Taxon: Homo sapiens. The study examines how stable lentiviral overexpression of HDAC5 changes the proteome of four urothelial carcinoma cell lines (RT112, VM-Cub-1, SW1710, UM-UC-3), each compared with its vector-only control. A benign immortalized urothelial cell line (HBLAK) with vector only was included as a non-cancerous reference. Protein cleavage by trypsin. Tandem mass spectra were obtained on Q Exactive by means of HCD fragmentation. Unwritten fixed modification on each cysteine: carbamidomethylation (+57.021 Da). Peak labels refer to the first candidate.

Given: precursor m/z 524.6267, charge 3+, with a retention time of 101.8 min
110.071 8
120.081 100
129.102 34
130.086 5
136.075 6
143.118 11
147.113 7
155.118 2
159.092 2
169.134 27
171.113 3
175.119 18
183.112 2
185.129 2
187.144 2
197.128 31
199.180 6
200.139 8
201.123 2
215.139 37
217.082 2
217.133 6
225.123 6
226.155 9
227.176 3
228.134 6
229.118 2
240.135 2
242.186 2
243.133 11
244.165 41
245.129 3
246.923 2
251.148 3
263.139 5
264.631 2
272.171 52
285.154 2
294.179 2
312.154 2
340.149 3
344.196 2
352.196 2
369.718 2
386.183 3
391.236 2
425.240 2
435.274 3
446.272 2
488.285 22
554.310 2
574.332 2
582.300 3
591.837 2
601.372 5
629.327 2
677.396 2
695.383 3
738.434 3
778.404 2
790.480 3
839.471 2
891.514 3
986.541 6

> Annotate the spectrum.
y1 (147.113), y2 (244.165), y3 (391.236), y4 (488.285), y5 (601.372), y6 (738.434), y6(2+) (369.718), y7 (839.471), y8 (986.541), y10(2+) (591.837), b2 (243.133), y1-H2O (129.102), y1-NH3 (130.086), y2-H2O (226.155), b2-H2O (225.123), a2 (215.139), internal PV-CO (169.134), internal PV (197.128), internal FP-CO (217.133), internal FP (245.129), internal HL (251.148), internal FPV (344.196), internal THL (352.196), internal FTH (386.183), internal PVFTH (582.300), internal PVFTHL (695.383), immonium H (110.071), immonium F (120.081)

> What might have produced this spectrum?
ELFPVFTHLPFPK - confident

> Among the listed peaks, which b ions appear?
b2.

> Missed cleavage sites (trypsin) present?
Zero missed sites.

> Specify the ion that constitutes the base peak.
Ion: immonium F. m/z: 120.081. Corresponds to the immonium ion of phenylalanine.